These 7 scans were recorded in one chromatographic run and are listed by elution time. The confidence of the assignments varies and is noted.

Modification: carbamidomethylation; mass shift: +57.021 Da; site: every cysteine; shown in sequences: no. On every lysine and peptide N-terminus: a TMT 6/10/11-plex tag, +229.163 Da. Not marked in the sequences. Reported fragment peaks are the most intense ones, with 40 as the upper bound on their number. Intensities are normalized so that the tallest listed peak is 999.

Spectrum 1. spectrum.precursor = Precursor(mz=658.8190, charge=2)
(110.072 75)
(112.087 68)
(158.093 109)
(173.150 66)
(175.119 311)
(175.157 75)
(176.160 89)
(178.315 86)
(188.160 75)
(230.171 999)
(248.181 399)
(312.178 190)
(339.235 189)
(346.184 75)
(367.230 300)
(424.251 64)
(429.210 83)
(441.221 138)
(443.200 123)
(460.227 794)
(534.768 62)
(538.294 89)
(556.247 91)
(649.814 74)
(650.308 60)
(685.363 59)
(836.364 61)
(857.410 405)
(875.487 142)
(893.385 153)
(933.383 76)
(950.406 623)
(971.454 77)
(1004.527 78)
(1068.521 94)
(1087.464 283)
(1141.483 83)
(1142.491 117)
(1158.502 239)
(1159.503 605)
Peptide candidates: unknown
Neutral mass: 1315.623 Da

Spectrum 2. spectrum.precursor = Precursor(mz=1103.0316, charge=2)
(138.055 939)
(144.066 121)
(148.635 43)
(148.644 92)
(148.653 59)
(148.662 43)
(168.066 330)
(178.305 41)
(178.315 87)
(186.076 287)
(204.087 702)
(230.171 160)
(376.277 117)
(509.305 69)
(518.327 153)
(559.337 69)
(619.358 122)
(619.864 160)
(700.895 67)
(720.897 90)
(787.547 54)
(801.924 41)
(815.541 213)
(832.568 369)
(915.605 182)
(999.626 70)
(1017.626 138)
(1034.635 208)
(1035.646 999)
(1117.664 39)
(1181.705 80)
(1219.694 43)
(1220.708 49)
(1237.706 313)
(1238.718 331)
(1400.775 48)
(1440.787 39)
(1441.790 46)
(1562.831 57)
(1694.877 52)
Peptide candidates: unassigned
Neutral mass: 2204.049 Da

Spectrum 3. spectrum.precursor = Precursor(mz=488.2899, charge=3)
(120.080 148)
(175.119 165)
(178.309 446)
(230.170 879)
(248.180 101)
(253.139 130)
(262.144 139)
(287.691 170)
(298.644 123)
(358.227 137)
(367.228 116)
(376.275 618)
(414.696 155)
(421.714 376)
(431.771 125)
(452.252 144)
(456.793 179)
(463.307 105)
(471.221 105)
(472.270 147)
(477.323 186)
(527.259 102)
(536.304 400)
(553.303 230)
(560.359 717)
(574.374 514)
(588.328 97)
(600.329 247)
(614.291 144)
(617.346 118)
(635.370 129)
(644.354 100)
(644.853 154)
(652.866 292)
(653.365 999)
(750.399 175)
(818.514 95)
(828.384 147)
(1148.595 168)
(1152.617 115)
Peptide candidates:
1. QNQFRPSK (0.90)
Theoretical neutral mass: 1461.8458 Da
Backbone bonds with an ion: 6 of 7
Neutral mass: 1461.848 Da
Peak labels: {"y1+ +K": 376.275, "y2+ +S": 463.307, "y3+ +P": 560.359, "b1+ +Q": 358.227, "b2+ +N": 472.270, "b3+ +Q": 600.329, "b5++ +FR": 452.252, "Imm-F": 120.080, "tag ion": 230.170}

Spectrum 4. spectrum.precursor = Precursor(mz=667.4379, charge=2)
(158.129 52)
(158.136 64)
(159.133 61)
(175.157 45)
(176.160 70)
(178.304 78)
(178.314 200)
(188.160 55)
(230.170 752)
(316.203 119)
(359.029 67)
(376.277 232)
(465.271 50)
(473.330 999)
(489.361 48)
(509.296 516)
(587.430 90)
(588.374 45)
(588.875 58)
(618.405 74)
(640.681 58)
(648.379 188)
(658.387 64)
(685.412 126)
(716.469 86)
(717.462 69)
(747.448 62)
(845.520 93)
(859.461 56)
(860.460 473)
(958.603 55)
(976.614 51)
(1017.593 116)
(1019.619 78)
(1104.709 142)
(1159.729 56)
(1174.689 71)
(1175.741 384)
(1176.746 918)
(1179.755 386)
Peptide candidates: no confident match
Neutral mass: 1332.861 Da

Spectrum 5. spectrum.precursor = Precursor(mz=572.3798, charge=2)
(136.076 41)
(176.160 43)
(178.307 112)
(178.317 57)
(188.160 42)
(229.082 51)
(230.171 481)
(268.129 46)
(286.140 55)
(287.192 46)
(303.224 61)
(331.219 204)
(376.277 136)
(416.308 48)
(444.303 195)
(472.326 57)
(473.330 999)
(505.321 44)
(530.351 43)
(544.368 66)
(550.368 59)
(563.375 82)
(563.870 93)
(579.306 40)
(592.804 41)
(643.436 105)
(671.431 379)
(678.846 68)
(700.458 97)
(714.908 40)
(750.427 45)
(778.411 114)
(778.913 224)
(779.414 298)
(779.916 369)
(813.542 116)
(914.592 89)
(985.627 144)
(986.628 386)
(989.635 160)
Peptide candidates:
1. TLGVAPK (0.90)
Theoretical neutral mass: 1142.7429 Da
Backbone bonds with an ion: 6 of 6
Protein: Uncharacterized protein (Q570W7)
Neutral mass: 1142.745 Da
Peak labels: {"y1+ +K": 376.277, "y2+ +P": 473.330, "y3+ +A": 544.368, "y4+ +V": 643.436, "y5+ +G": 700.458, "y6+ +L": 813.542, "b1+ +T": 331.219, "b2+ +L": 444.303, "b5+ +GVA": 671.431, "a1+": 303.224, "a2+": 416.308, "precursor-H2O++": 563.375, "precursor-NH3++": 563.870, "tag ion": 230.171}

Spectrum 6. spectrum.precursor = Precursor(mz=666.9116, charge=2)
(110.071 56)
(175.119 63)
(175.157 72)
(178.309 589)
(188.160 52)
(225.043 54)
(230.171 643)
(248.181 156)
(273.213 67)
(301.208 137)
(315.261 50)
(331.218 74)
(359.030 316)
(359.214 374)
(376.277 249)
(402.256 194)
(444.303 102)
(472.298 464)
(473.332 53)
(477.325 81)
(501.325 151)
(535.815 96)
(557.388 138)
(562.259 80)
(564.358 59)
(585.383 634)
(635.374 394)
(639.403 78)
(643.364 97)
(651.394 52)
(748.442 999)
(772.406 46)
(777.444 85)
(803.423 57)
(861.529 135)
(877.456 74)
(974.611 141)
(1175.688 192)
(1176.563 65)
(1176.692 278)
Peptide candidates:
1. ELLPSSTK (0.99)
Theoretical neutral mass: 1331.8066 Da
Backbone bonds with an ion: 7 of 7
Neutral mass: 1331.809 Da
Peak labels: {"y1+ +K": 376.277, "y2+ +T": 477.325, "y3+ +S": 564.358, "y4+ +S": 651.394, "y5+ +P": 748.442, "y6+ +L": 861.529, "y7+ +L": 974.611, "b1+ +E": 359.214, "b2+ +L": 472.298, "b3+ +L": 585.383, "a1+": 331.218, "a2+": 444.303, "a3+": 557.388, "tag ion": 230.171}

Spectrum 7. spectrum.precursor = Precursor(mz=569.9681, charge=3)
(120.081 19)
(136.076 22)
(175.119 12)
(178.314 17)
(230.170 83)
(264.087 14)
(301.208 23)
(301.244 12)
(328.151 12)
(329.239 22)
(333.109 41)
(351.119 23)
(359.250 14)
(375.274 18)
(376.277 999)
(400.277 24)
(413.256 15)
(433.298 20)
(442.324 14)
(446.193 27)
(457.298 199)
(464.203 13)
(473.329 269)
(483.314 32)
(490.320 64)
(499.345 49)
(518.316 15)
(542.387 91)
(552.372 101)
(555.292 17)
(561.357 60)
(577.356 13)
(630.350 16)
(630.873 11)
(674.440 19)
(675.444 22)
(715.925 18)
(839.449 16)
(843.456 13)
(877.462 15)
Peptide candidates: no confident match
Neutral mass: 1706.882 Da

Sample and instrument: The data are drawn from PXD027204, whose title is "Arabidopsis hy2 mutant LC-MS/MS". The sample analysed here came from Arabidopsis thaliana. Proteins were proteolysed with trypsin. Acquisition: HCD on Orbitrap Fusion Lumos.